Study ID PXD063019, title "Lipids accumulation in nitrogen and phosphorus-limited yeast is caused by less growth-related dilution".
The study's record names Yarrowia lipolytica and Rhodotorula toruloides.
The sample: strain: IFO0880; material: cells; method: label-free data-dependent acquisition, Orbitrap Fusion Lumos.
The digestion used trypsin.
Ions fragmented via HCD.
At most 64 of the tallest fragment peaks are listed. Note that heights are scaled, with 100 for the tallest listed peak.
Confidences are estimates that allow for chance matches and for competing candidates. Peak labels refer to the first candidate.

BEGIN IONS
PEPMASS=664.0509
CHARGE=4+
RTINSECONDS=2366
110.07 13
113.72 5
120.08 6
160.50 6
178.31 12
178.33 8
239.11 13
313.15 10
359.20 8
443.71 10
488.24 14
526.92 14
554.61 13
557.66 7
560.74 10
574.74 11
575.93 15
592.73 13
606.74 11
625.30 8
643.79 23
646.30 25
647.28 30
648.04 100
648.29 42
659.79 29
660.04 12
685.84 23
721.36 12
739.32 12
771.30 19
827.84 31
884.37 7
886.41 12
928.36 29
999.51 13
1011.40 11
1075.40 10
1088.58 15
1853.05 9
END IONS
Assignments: {"imm. H": 110.07, "imm. F": 120.08, "y5²⁺": 313.15, "y3": 359.20, "y7²⁺": 443.71, "y4": 488.24, "y14³⁺": 526.92, "y15³⁺": 575.93, "b9²⁺": 606.74, "y5": 625.30, "precursor-CH4SO⁴⁺": 648.04, "precursor-CH4SO⁴⁺ M+1": 648.29, "precursor-NH3⁴⁺": 659.79, "precursor-NH3⁴⁺ M+1": 660.04, "y12²⁺": 685.84, "y13²⁺": 721.36, "b13²⁺": 771.30, "b14²⁺": 827.84, "b15²⁺": 884.37, "y7": 886.41, "b7": 928.36, "y8": 999.51, "b8-CH4SO": 1011.40, "b8": 1075.40}
Putative peptide: NYRESYDM(ox)HASNGILFNHESPR (fairly confident)
PTMs: oxidation on M8; Formula: C113H165N35O38S; Calculated monoisotopic mass: 2652.1775 Da; Precursor neutral mass: 2652.174 Da; Stretches of unproven order: N1-D7, S11-G13, F16-N17, S20-R22